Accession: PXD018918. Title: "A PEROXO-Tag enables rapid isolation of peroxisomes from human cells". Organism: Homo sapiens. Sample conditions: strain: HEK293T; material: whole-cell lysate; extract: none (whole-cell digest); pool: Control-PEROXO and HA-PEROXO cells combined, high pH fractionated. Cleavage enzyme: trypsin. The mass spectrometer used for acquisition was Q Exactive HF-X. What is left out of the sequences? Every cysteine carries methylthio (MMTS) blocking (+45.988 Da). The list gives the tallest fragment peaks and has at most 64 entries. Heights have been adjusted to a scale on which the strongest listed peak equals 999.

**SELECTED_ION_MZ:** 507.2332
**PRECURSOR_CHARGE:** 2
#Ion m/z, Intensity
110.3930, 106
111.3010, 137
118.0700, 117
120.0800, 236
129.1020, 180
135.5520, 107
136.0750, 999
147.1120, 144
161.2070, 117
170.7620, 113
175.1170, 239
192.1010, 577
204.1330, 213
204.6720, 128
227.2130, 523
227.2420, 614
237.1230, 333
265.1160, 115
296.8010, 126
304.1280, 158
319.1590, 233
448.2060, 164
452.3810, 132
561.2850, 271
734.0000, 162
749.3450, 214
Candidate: YTGMLEDGK [secure, 99%]
Intensity explained: 47%; Backbone bonds with an ion: 6 of 8; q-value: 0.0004; Termini: one end was not made by the enzyme
Assigned peaks:
129.10	y1-H2O
136.08	Y immonium
147.11	y1
204.13	y2
237.12	a2
265.12	b2
304.13	b3-H2O
319.16	y3
448.21	y4
561.29	y5
749.35	y7